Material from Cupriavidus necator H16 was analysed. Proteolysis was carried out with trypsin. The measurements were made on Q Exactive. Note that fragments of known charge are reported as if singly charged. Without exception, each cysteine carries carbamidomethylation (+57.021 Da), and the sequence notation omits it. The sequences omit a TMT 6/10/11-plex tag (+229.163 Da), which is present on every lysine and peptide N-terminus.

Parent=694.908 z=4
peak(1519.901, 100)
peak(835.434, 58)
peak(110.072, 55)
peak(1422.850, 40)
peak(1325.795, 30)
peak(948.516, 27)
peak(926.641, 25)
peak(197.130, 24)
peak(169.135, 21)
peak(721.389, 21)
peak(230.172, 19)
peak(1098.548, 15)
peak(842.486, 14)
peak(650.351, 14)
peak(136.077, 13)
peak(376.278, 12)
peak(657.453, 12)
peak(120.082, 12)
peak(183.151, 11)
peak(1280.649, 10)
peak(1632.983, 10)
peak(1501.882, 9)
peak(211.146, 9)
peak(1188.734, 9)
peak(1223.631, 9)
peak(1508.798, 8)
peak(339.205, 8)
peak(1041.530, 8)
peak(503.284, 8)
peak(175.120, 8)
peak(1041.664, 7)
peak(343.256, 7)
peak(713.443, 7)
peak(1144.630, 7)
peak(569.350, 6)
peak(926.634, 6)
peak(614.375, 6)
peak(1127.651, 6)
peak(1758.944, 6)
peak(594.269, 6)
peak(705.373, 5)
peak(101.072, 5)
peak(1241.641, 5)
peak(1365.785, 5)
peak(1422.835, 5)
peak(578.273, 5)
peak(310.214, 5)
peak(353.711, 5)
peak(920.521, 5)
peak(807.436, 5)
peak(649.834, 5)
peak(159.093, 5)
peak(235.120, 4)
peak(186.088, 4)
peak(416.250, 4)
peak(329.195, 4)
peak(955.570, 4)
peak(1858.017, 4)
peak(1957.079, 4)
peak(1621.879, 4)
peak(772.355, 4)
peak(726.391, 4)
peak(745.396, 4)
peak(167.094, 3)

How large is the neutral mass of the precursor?
With 1.00728 as the proton mass, (m/z − 1.00728) × 4 = 2775.603 Da.

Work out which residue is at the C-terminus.
K = lysine.

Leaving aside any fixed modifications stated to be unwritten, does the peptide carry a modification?
None.

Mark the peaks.
y1 at 376.28; y4 at 657.45; y6 at 926.63; y7 at 1041.66; y8 at 1188.73; y9 at 1325.80; y10 at 1422.84; y11 at 1519.90; y12 at 1632.98; b1 at 416.25; b2 at 503.28; b3 at 650.35; b4 at 721.39; b5 at 835.43; b6 at 948.52; b8 at 1144.63; y11-H2O at 1501.88; a5 at 807.44; a6 at 920.52; internal PV-CO at 169.14; internal LP-CO at 183.15; internal AN at 186.09; internal PV at 197.13; internal LP at 211.15; internal PH at 235.12; internal LPV at 310.21; internal PPHFD at 594.27; immonium H at 110.07; immonium F at 120.08; immonium W at 159.09; tag ion at 230.17

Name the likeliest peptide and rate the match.
WSFANLPVIPPHFDLRPIAK, probability 99%

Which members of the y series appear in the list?
y1, y4, y6, y7, y8, y9, y10, y11 and y12.